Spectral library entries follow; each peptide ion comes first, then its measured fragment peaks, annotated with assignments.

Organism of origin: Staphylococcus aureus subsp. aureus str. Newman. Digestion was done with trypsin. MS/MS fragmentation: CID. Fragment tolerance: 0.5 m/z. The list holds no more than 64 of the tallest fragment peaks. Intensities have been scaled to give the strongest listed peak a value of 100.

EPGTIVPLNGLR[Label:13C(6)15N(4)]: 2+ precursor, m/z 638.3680
1049.71 = 1.2%
905.51 = 1.4%
891.65 = 11.7% (y8)
890.63 = 2.1%
806.41 = 2.6%
783.92 = 1.0%
780.49 = 1.5%
779.72 = 1.0% (y7 isotope)
778.55 = 62.3% (y7)
777.56 = 6.0%
755.12 = 1.3%
718.43 = 1.6%
679.47 = 100.0% (y6)
678.45 = 8.8%
661.60 = 1.1%
629.46 = 2.6% (precursor-H2O++)
628.77 = 3.5%
621.43 = 3.3%
620.41 = 11.4%
615.63 = 1.1%
610.50 = 1.1%
597.33 = 3.2% (b6)
582.46 = 1.3% (y5)
579.36 = 29.2% (b6-H2O)
578.39 = 2.1%
573.67 = 1.4%
561.36 = 2.5%
551.27 = 5.0%
546.12 = 3.3%
498.30 = 1.9%
480.25 = 28.9% (b5-H2O)
469.27 = 1.5%
462.24 = 25.3%
461.36 = 1.3%
452.25 = 4.7% (y4-NH3)
436.31 = 1.7%
434.26 = 7.3%
422.27 = 1.2%
408.30 = 1.4%
371.18 = 1.0%
367.15 = 9.6% (b4-H2O)
355.23 = 1.1% (y3)
349.15 = 8.3%
Posterior probability: 0.99

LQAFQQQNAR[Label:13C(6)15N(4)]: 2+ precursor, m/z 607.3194
1029.52 = 4.2% (b9)
1012.61 = 2.5%
1011.67 = 2.5%
983.70 = 2.6%
973.63 = 3.7% (y8 isotope)
972.53 = 100.0% (y8)
971.58 = 10.6%
958.44 = 3.5% (b8)
955.52 = 7.4% (y8-NH3)
941.49 = 2.0% (b8-NH3)
902.42 = 2.3% (y7 isotope)
901.49 = 41.7% (y7)
900.62 = 4.7%
844.42 = 5.9% (b7)
827.26 = 1.9%
755.49 = 2.2% (y6 isotope)
754.39 = 40.0% (y6)
753.27 = 3.4%
737.48 = 2.7%
716.36 = 7.1% (b6)
713.41 = 4.4%
699.53 = 2.6%
642.42 = 4.8%
626.33 = 27.4% (y5)
625.34 = 2.0%
598.82 = 10.7%
598.09 = 41.1% (precursor-H2O++)
590.32 = 10.7%
589.65 = 42.8%
588.33 = 9.4% (b5)
584.72 = 3.0%
581.03 = 6.4%
579.33 = 5.8%
578.00 = 2.7%
571.31 = 4.8% (b5-NH3)
555.30 = 2.0%
554.27 = 2.3%
550.77 = 9.4% (y9++)
541.93 = 6.8%
533.59 = 2.2%
526.32 = 1.9%
498.36 = 16.4% (y4)
497.61 = 2.3%
494.34 = 6.1%
493.68 = 12.4%
486.66 = 10.0% (y8++)
485.21 = 3.0%
483.30 = 2.6%
481.30 = 1.9% (y4-NH3)
478.44 = 2.9%
476.46 = 3.0%
460.19 = 10.4% (b4)
451.26 = 2.6% (y7++)
432.21 = 5.3% (a4)
412.19 = 2.1%
370.18 = 11.8% (y3)
347.19 = 3.9%
345.21 = 6.0%
313.21 = 14.1% (b3)
256.11 = 2.5% (y2)
242.08 = 21.9% (b2)
225.11 = 3.8% (b2-NH3)
208.03 = 2.3%
185.22 = 2.3% (y1)
Posterior probability: 0.99

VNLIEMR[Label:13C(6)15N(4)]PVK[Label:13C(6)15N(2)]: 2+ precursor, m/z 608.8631
1062.68 = 17.7% (b9)
1022.68 = 11.3%
1004.64 = 15.3% (y8 isotope)
1003.69 = 33.6% (y8)
939.57 = 13.7%
938.49 = 10.0%
907.67 = 6.6%
890.61 = 67.0% (y7)
889.73 = 12.5%
866.56 = 17.9% (b7)
837.62 = 6.3%
836.73 = 5.8%
826.65 = 10.9%
825.68 = 17.2%
820.67 = 11.5%
819.92 = 7.9%
778.33 = 9.7% (y6 isotope)
777.49 = 100.0% (y6)
776.55 = 18.3%
775.81 = 6.8%
771.43 = 12.8%
770.64 = 81.7%
769.59 = 12.9%
765.62 = 6.3%
759.48 = 12.1% (y6-H2O)
749.60 = 10.5%
748.95 = 17.7%
712.57 = 6.3%
711.35 = 6.1%
707.57 = 7.0%
697.51 = 6.0%
682.64 = 6.5%
667.54 = 6.7%
648.55 = 44.8% (y5)
647.45 = 7.5%
636.42 = 7.8%
600.42 = 22.4%
599.61 = 73.1% (precursor-H2O++)
597.15 = 7.8%
596.43 = 12.1%
591.44 = 14.6%
590.51 = 23.5%
586.53 = 8.6%
581.45 = 7.2%
569.36 = 8.2% (b5)
565.56 = 7.1%
564.73 = 19.9%
559.32 = 46.4% (y9++)
551.30 = 18.8% (b5-H2O)
547.26 = 12.9%
541.95 = 6.1%
517.44 = 12.9% (y4)
516.50 = 6.2%
514.05 = 21.2%
502.93 = 9.7%
502.24 = 42.2% (y8++)
499.43 = 5.6% (y4-H2O)
494.62 = 6.7%
470.19 = 9.7%
412.33 = 7.1% (a4)
395.34 = 10.1%
351.22 = 10.0% (y3)
327.23 = 25.9% (b3)
214.15 = 25.8% (b2)
Posterior probability: 0.99

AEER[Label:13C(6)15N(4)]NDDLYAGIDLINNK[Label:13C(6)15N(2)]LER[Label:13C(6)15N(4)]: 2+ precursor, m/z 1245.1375
1813.00 = 3.6% (b16)
1766.00 = 6.6% (y15 isotope)
1765.01 = 33.1% (y15)
1749.06 = 3.7%
1748.20 = 3.5% (y15-H2O isotope)
1747.10 = 6.9% (y15-H2O)
1651.03 = 19.7% (y14 isotope)
1650.01 = 75.5% (y14)
1648.93 = 14.1%
1632.88 = 7.1% (y14-NH3)
1632.04 = 5.0% (y14-H2O)
1536.90 = 11.3% (y13)
1473.73 = 15.3% (b13 isotope)
1472.72 = 82.8% (b13)
1471.72 = 9.1%
1455.77 = 3.6%
1454.76 = 4.9% (b13-H2O)
1374.02 = 11.5% (y12)
1357.84 = 4.7%
1302.85 = 9.0% (y11)
1272.67 = 10.2%
1227.79 = 39.2% (y10-H2O)
1226.90 = 17.1%
1223.19 = 5.5%
1218.34 = 9.8%
1214.22 = 6.6%
1213.39 = 9.9%
1204.91 = 7.4%
1200.72 = 6.3% (y20-H2O++)
1191.72 = 3.8%
1187.59 = 6.2% (b10)
1169.66 = 3.4% (b10-H2O)
1145.15 = 98.4% (y19++)
1137.39 = 3.5%
1136.65 = 22.8%
1135.96 = 25.7%
1132.70 = 6.2% (y9)
1128.18 = 3.5%
1127.33 = 10.8%
1116.63 = 6.7% (b9)
1115.64 = 6.5% (y9-NH3)
1081.25 = 5.2%
1080.54 = 23.8% (y18++)
1072.04 = 4.2%
1063.29 = 3.4%
1018.80 = 9.1% (y8 isotope)
1017.67 = 100.0% (y8)
1016.63 = 17.1%
1000.63 = 6.7% (y8-NH3)
999.70 = 6.6% (y8-H2O)
953.48 = 4.5% (b8)
935.52 = 3.7% (b8-H2O)
841.33 = 7.3% (b7 isotope)
840.36 = 64.9% (b7)
839.50 = 4.9%
823.43 = 6.4% (b7-NH3)
822.25 = 4.0% (b7-H2O)
791.58 = 4.0% (y6)
726.39 = 5.0% (b6 isotope)
725.27 = 34.5% (b6)
653.40 = 4.2%
640.33 = 16.0%
598.45 = 14.4%
525.19 = 8.3%
Posterior probability: 0.99